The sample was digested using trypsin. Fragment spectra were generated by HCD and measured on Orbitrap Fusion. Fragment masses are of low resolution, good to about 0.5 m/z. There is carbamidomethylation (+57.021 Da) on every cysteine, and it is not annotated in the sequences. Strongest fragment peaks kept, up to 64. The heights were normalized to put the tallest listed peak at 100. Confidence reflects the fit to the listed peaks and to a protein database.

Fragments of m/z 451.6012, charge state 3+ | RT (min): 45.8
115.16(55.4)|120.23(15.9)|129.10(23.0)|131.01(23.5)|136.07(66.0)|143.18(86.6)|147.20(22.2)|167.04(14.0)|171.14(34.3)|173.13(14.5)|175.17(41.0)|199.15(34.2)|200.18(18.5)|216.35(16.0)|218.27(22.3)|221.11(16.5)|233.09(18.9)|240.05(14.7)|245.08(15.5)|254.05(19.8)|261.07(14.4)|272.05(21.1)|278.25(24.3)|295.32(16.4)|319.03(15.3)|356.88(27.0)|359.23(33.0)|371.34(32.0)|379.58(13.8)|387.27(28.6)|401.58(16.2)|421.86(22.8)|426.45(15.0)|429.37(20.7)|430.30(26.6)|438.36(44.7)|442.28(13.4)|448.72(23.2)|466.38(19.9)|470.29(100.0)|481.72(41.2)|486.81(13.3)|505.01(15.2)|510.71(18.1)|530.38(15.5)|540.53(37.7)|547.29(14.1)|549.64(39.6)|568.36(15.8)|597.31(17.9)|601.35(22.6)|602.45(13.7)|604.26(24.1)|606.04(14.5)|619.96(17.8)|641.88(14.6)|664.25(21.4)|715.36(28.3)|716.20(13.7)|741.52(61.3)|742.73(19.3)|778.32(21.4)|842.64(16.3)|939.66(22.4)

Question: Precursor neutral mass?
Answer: M = (m/z − 1.00728) × 3 = 1351.782 Da.

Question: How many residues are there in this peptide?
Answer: It contains 13 residues.

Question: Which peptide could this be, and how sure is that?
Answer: AALGTPTPDRLLK
Probability correct: 0.99

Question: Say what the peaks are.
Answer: a2 = 115.16, b2 = 143.18, y1 = 147.20, y6²⁺ = 371.34, y7²⁺ = 421.86, y8²⁺ = 470.29, b10-H2O²⁺ = 481.72, b11²⁺ = 547.29, y10²⁺ = 549.64, y11²⁺ = 606.04, y12²⁺ = 641.88, y6 = 741.52, y7 = 842.64, y8 = 939.66

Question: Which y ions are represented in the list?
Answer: y1, y6, y7, y8, y10, y11 and y12.